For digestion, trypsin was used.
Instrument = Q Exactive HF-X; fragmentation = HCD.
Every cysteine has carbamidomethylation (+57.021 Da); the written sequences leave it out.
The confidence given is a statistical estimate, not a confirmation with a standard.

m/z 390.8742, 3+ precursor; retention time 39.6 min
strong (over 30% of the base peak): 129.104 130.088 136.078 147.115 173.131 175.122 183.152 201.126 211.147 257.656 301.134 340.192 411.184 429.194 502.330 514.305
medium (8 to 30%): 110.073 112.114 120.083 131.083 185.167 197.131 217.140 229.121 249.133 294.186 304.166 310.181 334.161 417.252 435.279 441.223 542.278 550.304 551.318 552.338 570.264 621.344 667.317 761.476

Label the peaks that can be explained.
175.12 [y1 +R] | 304.17 [y2 +E] | 417.25 [y3 +L] | 514.31 [y4 +P] | 257.66 [y4++] | 301.13 [b2 +HY] | 429.19 [b3 +Q] | 542.28 [b4 +I] | 411.18 [b3-H2O] | 340.19 [internal PLE] | 110.07 [imm(H)] | 136.08 [imm(Y)]

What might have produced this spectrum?
* HYQIDPLER | very strong